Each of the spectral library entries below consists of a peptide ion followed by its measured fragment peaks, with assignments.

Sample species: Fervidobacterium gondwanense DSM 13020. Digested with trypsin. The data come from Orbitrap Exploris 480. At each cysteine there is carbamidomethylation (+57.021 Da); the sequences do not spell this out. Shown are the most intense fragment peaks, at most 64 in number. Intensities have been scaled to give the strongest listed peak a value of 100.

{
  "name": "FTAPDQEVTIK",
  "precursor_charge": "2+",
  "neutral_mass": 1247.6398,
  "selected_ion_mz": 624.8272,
  "Mz": [120.081, 129.102, 130.087, 141.102, 145.097, 147.113, 155.080, 169.097, 173.091, 176.107, 178.053, 185.092, 186.091, 203.118, 205.097, 210.026, 213.086, 221.129, 226.535, 226.565, 226.589, 231.113, 249.123, 257.129, 260.197, 274.153, 302.150, 341.144, 357.177, 361.245, 362.244, 373.137, 412.182, 440.218, 442.195, 456.244, 456.740, 460.313, 465.251, 470.187, 500.770, 536.200, 541.252, 569.256, 589.356, 612.301, 640.294, 646.508, 652.293, 670.306, 699.397, 700.389, 717.413, 723.329, 741.330, 765.377, 783.392, 815.430, 832.438, 836.416, 929.493, 1000.529, 1101.589, 1111.577],
  "int": [54, 5, 6, 5, 4, 15, 2, 2, 2, 30, 4, 4, 4, 2, 3, 2, 8, 38, 5, 11, 2, 100, 20, 2, 4, 2, 25, 7, 2, 13, 2, 2, 2, 2, 3, 3, 5, 7, 72, 13, 12, 2, 5, 16, 4, 3, 4, 2, 10, 8, 2, 5, 16, 4, 2, 6, 4, 2, 24, 2, 81, 32, 7, 2],
  "ion": ["immonium F", "y(1)-H2O+", "y(1)-NH3+", "internal AP-CO", "internal TA-CO", "y(1)+", "internal TA-H2O", "internal AP", "internal TA", "", "", "internal PD-CO", "", "", "", "", "internal PD", "a(2)+", "", "", "", "b(2)-H2O+", "b(2)+", "", "y(2)+", "", "b(3)-H2O+", "internal PDQ", "internal QEV", "y(3)+", "", "internal DQE", "internal APDQ", "", "", "y(8)-H2O++", "y(8)-NH3++", "y(4)+", "y(8)++", "internal PDQE", "y(9)++", "", "", "internal PDQEV", "y(5)+", "", "", "", "", "internal PDQEVT", "y(6)-H2O+", "y(6)-NH3+", "y(6)+", "", "", "", "", "", "y(7)+", "", "y(8)+", "y(9)+", "", ""]
}
Posterior probability: 99%

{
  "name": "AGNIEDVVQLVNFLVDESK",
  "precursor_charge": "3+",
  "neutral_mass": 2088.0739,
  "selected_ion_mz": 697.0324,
  "Mz": [120.081, 129.065, 129.103, 147.113, 185.164, 213.161, 214.118, 215.103, 226.552, 226.578, 228.133, 234.121, 234.145, 243.108, 245.077, 252.074, 262.120, 316.164, 327.202, 328.197, 344.145, 345.176, 356.192, 363.187, 375.201, 399.705, 457.238, 463.730, 467.229, 474.271, 478.216, 485.240, 509.990, 523.985, 571.277, 577.278, 582.250, 600.262, 637.352, 654.315, 671.342, 682.311, 690.369, 699.328, 781.378, 798.403, 837.438, 909.436, 926.462, 934.457, 951.477, 1039.533, 1050.562, 1051.550, 1163.628],
  "int": [25, 8, 5, 9, 5, 5, 6, 5, 100, 8, 19, 8, 15, 24, 11, 5, 10, 4, 9, 11, 12, 8, 8, 15, 10, 4, 8, 5, 7, 6, 20, 7, 5, 5, 8, 31, 7, 7, 6, 7, 6, 15, 34, 19, 12, 13, 24, 7, 18, 10, 62, 10, 21, 13, 19],
  "ion": ["immonium F", "b(2)+", "y(1)-H2O+", "y(1)+", "internal LV-CO", "internal LV", "internal VN", "internal DV", "", "", "internal NI", "", "y(2)+", "b(3)+", "internal ED", "", "internal NF", "", "internal VVQ", "a(4)+", "internal EDV", "y(3)-H2O+", "b(4)+", "y(3)+", "internal NFL", "", "a(5)+", "", "b(5)-H2O+", "internal LVNF", "y(4)+", "b(5)+", "", "", "", "y(5)+", "b(6)-H2O+", "b(6)+", "y(11)-H2O++", "", "", "b(7)-NH3+", "y(6)+", "b(7)+", "b(8)-NH3+", "b(8)+", "y(7)+", "b(9)-NH3+", "b(9)+", "y(8)-NH3+", "y(8)+", "b(10)+", "y(9)+", "", "y(10)+"]
}
Posterior probability: 99%